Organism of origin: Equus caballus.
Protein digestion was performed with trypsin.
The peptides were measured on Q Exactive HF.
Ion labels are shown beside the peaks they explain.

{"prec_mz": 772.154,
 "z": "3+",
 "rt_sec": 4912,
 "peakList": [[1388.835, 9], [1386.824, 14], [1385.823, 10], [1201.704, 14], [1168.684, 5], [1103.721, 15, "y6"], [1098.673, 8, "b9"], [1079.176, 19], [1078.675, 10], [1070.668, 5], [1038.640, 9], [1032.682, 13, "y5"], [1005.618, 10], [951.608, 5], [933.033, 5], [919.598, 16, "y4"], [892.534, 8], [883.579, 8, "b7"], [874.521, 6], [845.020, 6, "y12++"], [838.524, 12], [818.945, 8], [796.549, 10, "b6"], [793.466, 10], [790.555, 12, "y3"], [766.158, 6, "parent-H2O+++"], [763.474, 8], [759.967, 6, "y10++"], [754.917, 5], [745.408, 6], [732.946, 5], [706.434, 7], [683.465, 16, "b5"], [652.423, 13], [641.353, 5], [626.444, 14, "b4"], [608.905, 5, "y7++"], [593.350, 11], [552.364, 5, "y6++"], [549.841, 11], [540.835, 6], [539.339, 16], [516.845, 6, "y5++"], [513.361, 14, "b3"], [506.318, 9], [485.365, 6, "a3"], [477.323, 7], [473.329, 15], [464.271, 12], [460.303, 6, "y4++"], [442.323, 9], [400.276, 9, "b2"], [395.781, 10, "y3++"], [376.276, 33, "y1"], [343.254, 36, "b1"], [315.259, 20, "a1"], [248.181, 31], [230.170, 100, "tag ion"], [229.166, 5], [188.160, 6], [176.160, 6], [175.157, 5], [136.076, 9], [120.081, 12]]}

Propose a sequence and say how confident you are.
(tmt)-LGLLGLSNTLAIEGK(tmt)K(tmt)
ID confidence: 99%
Runners-up: none in contention
Looks chimeric with: (tmt)-LYSLSVLYK(tmt), 2+, precursor 772.47. Ions: b2 506.32, y2 539.34, b3 593.35, y3 652.42, b4 706.43, b5 793.47, y5 838.52, b6 892.53, y6 951.61, b7 1005.62, y7 1038.64, b8 1168.68, y8 1201.70